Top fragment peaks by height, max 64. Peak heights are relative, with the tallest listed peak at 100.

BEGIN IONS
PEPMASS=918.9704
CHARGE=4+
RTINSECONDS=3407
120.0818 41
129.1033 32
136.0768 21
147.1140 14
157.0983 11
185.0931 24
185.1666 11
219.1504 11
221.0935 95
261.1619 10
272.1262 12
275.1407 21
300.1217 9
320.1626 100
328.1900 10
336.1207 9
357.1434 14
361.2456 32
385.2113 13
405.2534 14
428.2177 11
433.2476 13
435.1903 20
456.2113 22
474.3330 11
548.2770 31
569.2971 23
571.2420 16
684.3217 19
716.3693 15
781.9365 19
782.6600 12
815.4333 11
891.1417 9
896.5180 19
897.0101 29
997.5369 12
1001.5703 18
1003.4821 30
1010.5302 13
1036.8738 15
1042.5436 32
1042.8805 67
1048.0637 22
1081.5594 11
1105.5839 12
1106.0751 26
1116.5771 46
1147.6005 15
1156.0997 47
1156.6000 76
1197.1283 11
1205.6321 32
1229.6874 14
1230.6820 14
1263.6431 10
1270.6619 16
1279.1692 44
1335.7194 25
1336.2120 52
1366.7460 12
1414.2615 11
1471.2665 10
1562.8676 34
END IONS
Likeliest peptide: YGVIDPSN[+0.9840]GVIFVTDTSDTKPVHIDENNGLITIK
Assignment confidence: strong, 90%
Modified residues: deamidation on N8
Calculated mass: 3671.8570 Da
Precursor error: -1.2 ppm
Explained intensity: 82%
Cleavages seen: 21 of 33
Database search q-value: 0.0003
Residues the ladder does not order: Y1-G2, P6-S7, N8-V10, S17-D18, T19-K20, P21-V22, E26-L30, T32-I33
Labelled peaks:
imm. F	120.0818
y1-H2O	129.1033
imm. Y	136.0768
y1	147.1140
GV internal	157.0983
PS internal	185.0931
b2	221.0935
IF internal	261.1619
N[+0.9840]GV internal	272.1262
DPS internal	300.1217
b3	320.1626
VID internal	328.1900
PSN[+0.9840]G internal	357.1434
y3	361.2456
GVID internal	385.2113
a4	405.2534
b4	433.2476
PSN[+0.9840]GV internal	456.2113
y4	474.3330
b5	548.2770
PSN[+0.9840]GVI internal	569.2971
y14++	781.9365
y16++	896.5180
y18++	997.5369
y9	1001.5703
b10	1003.4821
y29+++	1042.5436
y29+++ M+1	1042.8805
y19++	1048.0637
y20++	1105.5839
b11	1116.5771
y21-NH3++	1147.6005
y21++	1156.0997
y21++ M+1	1156.6000
y22-NH3++	1197.1283
y22++	1205.6321
y11	1229.6874
y11 M+1	1230.6820
b12	1263.6431
y23-NH3++	1270.6619
b24++	1279.1692
y24++	1335.7194
y24++ M+1	1336.2120
y12	1366.7460
y27++	1471.2665
y14	1562.8676

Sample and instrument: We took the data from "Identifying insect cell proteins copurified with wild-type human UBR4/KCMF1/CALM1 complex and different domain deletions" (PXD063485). The specimen is from Trichoplusia ni. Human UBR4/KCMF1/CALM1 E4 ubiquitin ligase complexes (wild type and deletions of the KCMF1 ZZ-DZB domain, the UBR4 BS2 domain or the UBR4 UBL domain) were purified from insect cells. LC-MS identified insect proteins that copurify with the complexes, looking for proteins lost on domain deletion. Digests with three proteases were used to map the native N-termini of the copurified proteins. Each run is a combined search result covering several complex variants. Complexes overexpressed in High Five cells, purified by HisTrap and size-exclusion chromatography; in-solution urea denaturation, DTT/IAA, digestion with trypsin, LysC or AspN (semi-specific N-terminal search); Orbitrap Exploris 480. Sample conditions: strain: High Five cells; material: purified recombinant human UBR4/KCMF1/CALM1 complex with copurified insect proteins; extract: HisTrap affinity and size-exclusion purification. The digestion used trypsin. These are HCD spectra acquired on Orbitrap Exploris 480.